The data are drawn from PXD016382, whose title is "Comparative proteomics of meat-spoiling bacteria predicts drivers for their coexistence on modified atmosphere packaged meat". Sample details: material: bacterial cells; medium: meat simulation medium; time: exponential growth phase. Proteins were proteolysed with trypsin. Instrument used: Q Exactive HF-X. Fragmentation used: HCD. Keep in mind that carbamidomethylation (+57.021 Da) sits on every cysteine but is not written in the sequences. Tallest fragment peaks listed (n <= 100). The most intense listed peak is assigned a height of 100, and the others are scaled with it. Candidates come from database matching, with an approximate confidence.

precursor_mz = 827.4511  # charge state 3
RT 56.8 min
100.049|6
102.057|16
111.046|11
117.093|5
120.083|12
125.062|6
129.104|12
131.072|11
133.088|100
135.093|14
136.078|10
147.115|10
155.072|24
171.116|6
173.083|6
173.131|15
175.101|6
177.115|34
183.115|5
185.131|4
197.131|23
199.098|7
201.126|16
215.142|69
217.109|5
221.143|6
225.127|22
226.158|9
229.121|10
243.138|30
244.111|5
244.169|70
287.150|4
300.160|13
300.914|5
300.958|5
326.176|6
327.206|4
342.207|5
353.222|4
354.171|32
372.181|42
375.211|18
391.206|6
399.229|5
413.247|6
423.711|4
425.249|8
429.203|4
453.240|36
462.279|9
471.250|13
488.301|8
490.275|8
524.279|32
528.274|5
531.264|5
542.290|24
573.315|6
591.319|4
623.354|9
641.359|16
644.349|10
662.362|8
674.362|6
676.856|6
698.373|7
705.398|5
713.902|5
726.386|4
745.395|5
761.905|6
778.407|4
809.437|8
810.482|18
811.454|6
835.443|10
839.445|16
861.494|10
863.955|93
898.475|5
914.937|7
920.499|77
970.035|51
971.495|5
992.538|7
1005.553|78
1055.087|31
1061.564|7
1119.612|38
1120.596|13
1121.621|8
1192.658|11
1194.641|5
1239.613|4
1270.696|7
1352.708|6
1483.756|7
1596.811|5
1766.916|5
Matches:
#1 EIEVAVLGNERPEVSLAGEIMPK: 0.99
PTMs: none; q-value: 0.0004; From protein: D-alanine--D-alanine ligase (ddl, A0A1D2KKK7); Organism: Brochothrix thermosphacta; Neutral mass: 2479.331 Da; Order not fixed by the main ion series: E1-I2, N9-E10, P12-L16, G18-E19
Peaks accounted for:
- y16 2+, 863.955
- y19 2+, 1005.553
- y17 2+, 920.499
- y2, 244.169
- a2, 215.142
- y18 2+, 970.035
- b3, 372.181
- y21 2+, 1119.612
- b4-H2O, 453.240
- b3-H2O, 354.171
- b5-H2O, 524.279
- y20 2+, 1055.087
- b2, 243.138
- b5, 542.290
- b2-H2O, 225.127
- y3, 375.211
- SL internal, 201.126
- b6, 641.359
- a1, 102.057
- SL-CO internal, 173.131
- b4, 471.250
- EVA internal, 300.160
- y1-H2O, 129.104
- b11-H2O, 1192.658
- EV internal, 229.121
- y15 2+, 835.443
- y1, 147.115
- b6-H2O, 623.354
- y2-H2O, 226.158
- y4, 488.301
- y12, 1270.696
- IEVA internal, 413.247
- VA internal, 171.116
- PEV internal, 326.176
- y6, 674.362
- EVAV internal, 399.229
- y7, 745.395
- y13 2+, 713.902
- IEV internal, 342.207
- SL-H2O internal, 183.115
- LA internal, 185.131